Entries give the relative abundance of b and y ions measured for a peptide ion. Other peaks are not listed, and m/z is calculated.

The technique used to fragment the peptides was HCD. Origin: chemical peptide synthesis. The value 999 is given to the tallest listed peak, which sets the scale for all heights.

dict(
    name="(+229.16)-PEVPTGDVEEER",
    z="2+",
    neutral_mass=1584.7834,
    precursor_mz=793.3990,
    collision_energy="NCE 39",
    ions=[(175.119, 460, "y1"), (304.162, 440, "y2"), (327.223, 20, "b1"), (433.204, 180, "y3"), (456.266, 999, "b2"), (555.334, 430, "b3"), (562.247, 40, "y4"), (652.387, 10, "b4"), (661.315, 430, "y5"), (753.434, 20, "b5"), (776.342, 20, "y6"), (810.456, 10, "b6"), (833.364, 30, "y7"), (925.483, 180, "b7"), (934.411, 20, "y8"), (1024.551, 30, "b8"), (1031.464, 230, "y9"), (1130.532, 80, "y10"), (1153.594, 30, "b9"), (1259.575, 10, "y11"), (1282.636, 10, "b10"), (1411.679, 30, "b11")]
)

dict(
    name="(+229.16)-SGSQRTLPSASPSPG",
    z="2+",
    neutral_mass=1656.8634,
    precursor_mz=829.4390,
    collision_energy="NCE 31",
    ions=[(173.092, 999, "y2"), (260.124, 100, "y3"), (317.202, 80, "b1"), (357.177, 280, "y4"), (374.224, 20, "b2"), (444.209, 100, "y5"), (461.256, 20, "b3"), (480.277, 40, "b7²⁺"), (528.804, 30, "b8²⁺"), (572.320, 60, "b9²⁺"), (589.314, 20, "b4"), (607.838, 130, "b10²⁺"), (651.354, 370, "b11²⁺"), (699.331, 150, "y8"), (699.881, 90, "b12²⁺"), (743.397, 779, "b13²⁺"), (745.415, 30, "b5"), (791.923, 40, "b14²⁺"), (846.463, 30, "b6"), (959.547, 140, "b7"), (1143.632, 10, "b9"), (1197.622, 30, "y12"), (1214.669, 80, "b10"), (1284.654, 70, "y13"), (1301.701, 190, "b11"), (1341.676, 40, "y14"), (1485.786, 70, "b13")]
)

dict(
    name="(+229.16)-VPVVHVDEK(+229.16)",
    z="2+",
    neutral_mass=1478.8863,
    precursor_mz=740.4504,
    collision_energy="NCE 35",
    ions=[(329.239, 999, "b1"), (376.276, 490, "y1"), (426.291, 90, "b2"), (428.740, 220, "y5²⁺"), (478.274, 80, "y6²⁺"), (505.318, 490, "y2"), (525.360, 150, "b3"), (527.808, 40, "y7²⁺"), (576.335, 130, "y8²⁺"), (620.345, 470, "y3"), (624.428, 170, "b4"), (719.414, 360, "y4"), (761.487, 90, "b5"), (856.473, 320, "y5"), (955.541, 100, "y6"), (975.582, 50, "b7"), (1151.662, 340, "y8")]
)

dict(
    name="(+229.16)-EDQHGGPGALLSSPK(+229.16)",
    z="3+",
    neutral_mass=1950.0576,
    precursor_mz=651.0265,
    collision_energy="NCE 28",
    ions=[(237.168, 30, "y2²⁺"), (370.182, 30, "b4²⁺"), (376.276, 60, "y1"), (398.693, 70, "b5²⁺"), (427.204, 170, "b6²⁺"), (473.328, 480, "y2"), (474.240, 110, "b2"), (475.730, 30, "b7²⁺"), (504.241, 280, "b8²⁺"), (539.759, 919, "b9²⁺"), (549.840, 70, "y9²⁺"), (560.361, 260, "y3"), (578.350, 30, "y10²⁺"), (596.301, 999, "b10²⁺"), (602.298, 50, "b3"), (606.861, 10, "y11²⁺"), (647.393, 709, "y4"), (652.843, 509, "b11²⁺"), (675.391, 20, "y12²⁺"), (696.359, 130, "b12²⁺"), (739.357, 100, "b4"), (739.875, 70, "b13²⁺"), (760.477, 330, "y5"), (796.379, 50, "b5"), (853.400, 80, "b6"), (873.561, 120, "y6"), (944.598, 20, "y7"), (1001.619, 10, "y8"), (1098.672, 20, "y9"), (1191.596, 10, "b10")]
)

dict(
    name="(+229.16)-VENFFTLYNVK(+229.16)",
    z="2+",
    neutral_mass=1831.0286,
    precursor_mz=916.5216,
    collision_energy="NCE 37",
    ions=[(329.239, 639, "b1"), (376.276, 999, "y1"), (458.281, 659, "b2"), (475.344, 440, "y2"), (572.324, 729, "b3"), (589.387, 579, "y3"), (719.393, 699, "b4"), (752.450, 629, "y4"), (865.534, 310, "y5"), (866.461, 539, "b5"), (966.582, 380, "y6"), (967.509, 659, "b6"), (1080.593, 460, "b7"), (1113.651, 240, "y7"), (1243.656, 260, "b8"), (1260.719, 120, "y8"), (1357.699, 280, "b9"), (1374.762, 110, "y9"), (1456.767, 100, "b10"), (1503.804, 140, "y10")]
)

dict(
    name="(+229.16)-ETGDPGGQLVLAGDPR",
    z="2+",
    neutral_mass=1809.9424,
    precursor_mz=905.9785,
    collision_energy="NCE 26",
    ions=[(175.119, 20, "y1"), (272.172, 999, "y2"), (359.213, 30, "b1"), (460.260, 10, "b2"), (632.309, 390, "b4"), (971.463, 10, "b8"), (1084.547, 20, "b9"), (1179.648, 210, "y12"), (1183.616, 30, "b10"), (1296.700, 20, "b11"), (1367.737, 20, "b12"), (1452.744, 10, "y15"), (1539.785, 460, "b14")]
)

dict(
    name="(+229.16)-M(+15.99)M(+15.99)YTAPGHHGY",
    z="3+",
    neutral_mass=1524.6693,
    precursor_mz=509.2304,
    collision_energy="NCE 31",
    ions=[(182.081, 80, "y1"), (239.103, 50, "y2"), (334.151, 350, "y6²⁺"), (369.670, 40, "y7²⁺"), (376.162, 300, "y3"), (377.206, 260, "b1"), (513.220, 70, "y4"), (524.241, 410, "b2"), (570.242, 190, "y5"), (667.295, 999, "y6"), (687.304, 180, "b3"), (738.332, 310, "y7"), (788.352, 180, "b4"), (839.379, 80, "y8"), (859.389, 110, "b5")]
)

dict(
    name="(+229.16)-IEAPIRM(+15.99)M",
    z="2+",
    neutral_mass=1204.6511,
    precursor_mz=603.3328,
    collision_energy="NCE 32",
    ions=[(297.094, 220, "y2"), (343.254, 440, "b1"), (455.290, 999, "b6²⁺"), (472.297, 639, "b2"), (543.334, 929, "b3"), (640.387, 100, "b4"), (663.332, 210, "y5"), (734.369, 420, "y6"), (753.471, 460, "b5"), (863.411, 539, "y7")]
)

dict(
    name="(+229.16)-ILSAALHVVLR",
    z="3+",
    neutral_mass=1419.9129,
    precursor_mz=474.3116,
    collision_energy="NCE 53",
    ions=[(175.119, 733, "y1"), (288.203, 111, "y2"), (312.203, 44, "y5²⁺"), (343.254, 888, "b1"), (387.271, 266, "y3"), (456.338, 666, "b2"), (486.340, 355, "y4"), (543.370, 999, "b3"), (614.407, 511, "b4"), (623.399, 111, "y5"), (685.445, 244, "b5"), (798.529, 22, "b6")]
)

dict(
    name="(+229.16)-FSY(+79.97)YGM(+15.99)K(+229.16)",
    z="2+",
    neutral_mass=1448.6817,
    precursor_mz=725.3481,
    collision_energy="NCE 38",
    ions=[(376.276, 809, "y1"), (377.239, 999, "b1"), (464.271, 350, "b2"), (523.311, 30, "y2"), (580.333, 80, "y3"), (707.300, 170, "b3"), (743.396, 60, "y4"), (870.364, 150, "b4"), (927.385, 150, "b5"), (986.426, 10, "y5"), (1073.458, 50, "y6"), (1074.421, 50, "b6")]
)